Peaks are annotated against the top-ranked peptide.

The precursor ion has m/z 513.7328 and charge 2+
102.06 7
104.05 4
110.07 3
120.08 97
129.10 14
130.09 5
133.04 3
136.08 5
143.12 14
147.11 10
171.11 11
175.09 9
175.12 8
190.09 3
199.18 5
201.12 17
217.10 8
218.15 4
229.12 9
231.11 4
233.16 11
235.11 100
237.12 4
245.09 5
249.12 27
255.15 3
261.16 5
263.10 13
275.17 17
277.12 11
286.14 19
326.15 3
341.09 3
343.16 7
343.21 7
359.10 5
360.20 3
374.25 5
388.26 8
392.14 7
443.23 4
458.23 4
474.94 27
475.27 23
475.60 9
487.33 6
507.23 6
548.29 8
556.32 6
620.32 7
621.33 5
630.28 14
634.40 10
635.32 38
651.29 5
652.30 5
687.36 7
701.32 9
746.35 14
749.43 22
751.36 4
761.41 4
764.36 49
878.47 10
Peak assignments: 147.11 -> y1 +K | 218.15 -> y2 +A | 275.17 -> y3 +G | 388.26 -> y4 +L | 548.29 -> y5 +C[Carbamidomethyl] | 635.32 -> y6 +S | 764.36 -> y7 +E | 263.10 -> b2 +DF | 392.14 -> b3 +E | 129.10 -> y1-H2O | 130.09 -> y1-NH3 | 201.12 -> y2-NH3 | 746.35 -> y7-H2O | 245.09 -> b2-H2O | 235.11 -> a2 | 143.12 -> LG-CO internal | 171.11 -> LG internal | 249.12 -> FE-CO internal | 277.12 -> FE internal | 102.06 -> imm. E | 120.08 -> imm. F | 133.04 -> imm. C(cam)
Interpretation: DFESC[Carbamidomethyl]LGAK
Confidence in the match: confident
Modifications: carbamidomethylation on C5
Monoisotopic mass: 1025.4488 Da
Error: +2.2 ppm
Explained intensity: 60%
Bond coverage: 7 of 8
Protein match: Cytoplasmic aconitate hydratase (ACO1, P21399)
Residues: 388-396
Taxon: Homo sapiens

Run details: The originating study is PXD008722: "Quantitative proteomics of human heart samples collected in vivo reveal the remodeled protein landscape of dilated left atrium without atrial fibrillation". Sample origin: Homo sapiens. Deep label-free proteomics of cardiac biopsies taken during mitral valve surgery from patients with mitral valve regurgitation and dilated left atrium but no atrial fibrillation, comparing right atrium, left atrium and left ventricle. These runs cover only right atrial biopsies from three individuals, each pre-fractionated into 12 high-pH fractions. Recorded for this sample: material: right atrium biopsy; clinical group: mitral valve regurgitation; fraction: 7. Enzyme: trypsin. Data were collected with HCD fragmentation on Q Exactive.